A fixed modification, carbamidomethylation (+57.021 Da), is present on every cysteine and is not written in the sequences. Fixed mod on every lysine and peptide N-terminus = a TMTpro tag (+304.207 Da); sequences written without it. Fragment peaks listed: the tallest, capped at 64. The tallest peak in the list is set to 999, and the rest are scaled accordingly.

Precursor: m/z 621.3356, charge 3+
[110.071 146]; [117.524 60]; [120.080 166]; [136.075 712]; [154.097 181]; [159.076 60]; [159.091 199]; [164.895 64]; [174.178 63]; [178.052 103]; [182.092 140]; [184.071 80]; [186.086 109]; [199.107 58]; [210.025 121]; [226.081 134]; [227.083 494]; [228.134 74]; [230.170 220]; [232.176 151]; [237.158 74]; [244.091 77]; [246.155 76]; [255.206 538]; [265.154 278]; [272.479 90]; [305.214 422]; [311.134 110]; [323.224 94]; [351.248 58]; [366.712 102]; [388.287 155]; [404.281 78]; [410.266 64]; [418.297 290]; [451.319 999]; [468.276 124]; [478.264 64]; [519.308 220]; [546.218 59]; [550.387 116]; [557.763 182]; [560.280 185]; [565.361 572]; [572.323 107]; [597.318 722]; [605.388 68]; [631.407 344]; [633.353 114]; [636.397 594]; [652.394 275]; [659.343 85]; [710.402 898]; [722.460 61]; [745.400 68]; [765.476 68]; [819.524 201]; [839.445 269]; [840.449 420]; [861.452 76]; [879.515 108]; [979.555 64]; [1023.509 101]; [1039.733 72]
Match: YEIENCLANK (0.99)
Mods: only the fixed ones
Elemental formula: C69[13C]14H134N16[15N]4O25S
Matched intensity: 41%
Bonds covered: 7 of 9
Measured neutral mass: 1860.985 Da
Order not shown by the fragments: N5-L7
Fragment matches:
136.075	Y immonium
305.214	intact tag
451.319	y1
468.276	b1
565.361	y2
597.318	b2
636.397	y3
710.402	b3
839.445	b4

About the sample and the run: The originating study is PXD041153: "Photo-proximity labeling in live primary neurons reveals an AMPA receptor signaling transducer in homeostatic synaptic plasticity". The specimen is from Rattus norvegicus. Experimental condition: material: primary neurons. The protein sample was treated with trypsin for digestion. The mass spectrometer used for acquisition was Orbitrap Exploris 480. These are deconvoluted peaks, so an ion of higher charge, the precursor included, can appear at its 1+ m/z.